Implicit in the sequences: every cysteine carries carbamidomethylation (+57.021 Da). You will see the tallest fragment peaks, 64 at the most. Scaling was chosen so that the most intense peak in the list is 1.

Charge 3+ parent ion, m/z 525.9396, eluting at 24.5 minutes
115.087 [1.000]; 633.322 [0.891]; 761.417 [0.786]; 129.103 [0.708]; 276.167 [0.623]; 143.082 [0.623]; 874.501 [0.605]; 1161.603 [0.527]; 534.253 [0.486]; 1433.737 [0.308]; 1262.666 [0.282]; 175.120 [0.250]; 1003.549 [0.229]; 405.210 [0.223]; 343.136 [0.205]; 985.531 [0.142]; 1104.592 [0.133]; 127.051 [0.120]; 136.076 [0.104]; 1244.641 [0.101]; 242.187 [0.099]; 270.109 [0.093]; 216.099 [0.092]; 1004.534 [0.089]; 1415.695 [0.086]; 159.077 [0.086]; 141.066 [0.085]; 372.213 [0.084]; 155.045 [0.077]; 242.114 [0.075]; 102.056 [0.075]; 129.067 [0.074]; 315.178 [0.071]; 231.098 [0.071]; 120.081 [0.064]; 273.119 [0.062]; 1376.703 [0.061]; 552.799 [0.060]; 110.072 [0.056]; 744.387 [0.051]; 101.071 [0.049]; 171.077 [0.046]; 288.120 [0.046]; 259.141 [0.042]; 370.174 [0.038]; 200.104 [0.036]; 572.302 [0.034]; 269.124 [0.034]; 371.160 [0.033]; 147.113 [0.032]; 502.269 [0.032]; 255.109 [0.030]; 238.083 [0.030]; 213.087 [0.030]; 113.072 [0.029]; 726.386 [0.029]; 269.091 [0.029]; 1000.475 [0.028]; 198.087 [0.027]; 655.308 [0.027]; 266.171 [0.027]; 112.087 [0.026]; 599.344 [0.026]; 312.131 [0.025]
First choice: AAGNTGTELKVEETR
Match confidence: very strong
Modified residues: none; Precursor mass error: +4.4 ppm; Intensity explained: 79%; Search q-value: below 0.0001; Order taken from the database: none
Annotated peaks: 115.087 is a2; 633.322 is y5; 761.417 is y6; 276.167 is y2; 143.082 is b2; 874.501 is y7; 1161.603 is y10; 534.253 is y4; 1433.737 is y13; 1262.666 is y11; 175.120 is y1; 1003.549 is y8; 405.210 is y3; 985.531 is y8-H2O; 1104.592 is y9; 1244.641 is y11-H2O; 242.187 is int. LK; 270.109 is int. GTE-H2O; 216.099 is int. NT; 159.077 is int. TG; 141.066 is int. TG-H2O; 102.056 is imm(E); 129.067 is int. AG; 231.098 is int. TE; 273.119 is int. GNT; 1376.703 is y12; 552.799 is y9^2; 744.387 is y6-NH3; 101.071 is int. AG-CO; 288.120 is int. GTE; 259.141 is y2-NH3; 200.104 is b3; 572.302 is y10-H2O^2; 255.109 is int. GNT-H2O; 213.087 is int. TE-H2O; 198.087 is int. NT-H2O; 112.087 is imm(R-NH3)

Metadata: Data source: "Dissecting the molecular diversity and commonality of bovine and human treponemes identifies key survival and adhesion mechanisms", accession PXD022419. Experimental condition: material: cell pellet. Cleaved with trypsin. MS instrument: Q Exactive.